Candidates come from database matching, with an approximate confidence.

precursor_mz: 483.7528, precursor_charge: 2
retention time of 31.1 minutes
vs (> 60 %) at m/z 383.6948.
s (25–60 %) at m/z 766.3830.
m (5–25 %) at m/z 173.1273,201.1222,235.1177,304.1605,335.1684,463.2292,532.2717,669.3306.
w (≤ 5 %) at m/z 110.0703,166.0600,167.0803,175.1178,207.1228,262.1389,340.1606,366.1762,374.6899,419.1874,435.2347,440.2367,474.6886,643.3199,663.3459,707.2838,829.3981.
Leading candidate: SLPHIDER, probability 0.70; else anything else, probability 0.30
What each peak is:
383.69 → y6^2+
766.38 → y6
173.13 → a2
304.16 → y2
335.17 → y5^2+
532.27 → y4
669.33 → y5
463.23 → int(PHID)
235.12 → int(PH)
201.12 → b2
663.35 → b6
374.69 → y6-H2O^2+
419.19 → y3
175.12 → y1
110.07 → Imm-H
207.12 → int(PH-CO)
366.18 → int(HID)
440.24 → y7^2+
435.23 → b4

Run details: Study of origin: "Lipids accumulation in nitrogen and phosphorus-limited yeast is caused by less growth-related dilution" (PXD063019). Organisms in this study: Yarrowia lipolytica and Rhodotorula toruloides. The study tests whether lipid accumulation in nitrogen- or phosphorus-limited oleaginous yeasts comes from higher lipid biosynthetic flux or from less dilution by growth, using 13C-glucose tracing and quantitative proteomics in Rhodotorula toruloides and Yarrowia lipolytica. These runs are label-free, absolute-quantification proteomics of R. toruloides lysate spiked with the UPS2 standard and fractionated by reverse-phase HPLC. The sample: strain: IFO0880; material: cells; method: label-free data-dependent acquisition, Orbitrap Fusion Lumos. Digestion: trypsin. These are HCD spectra.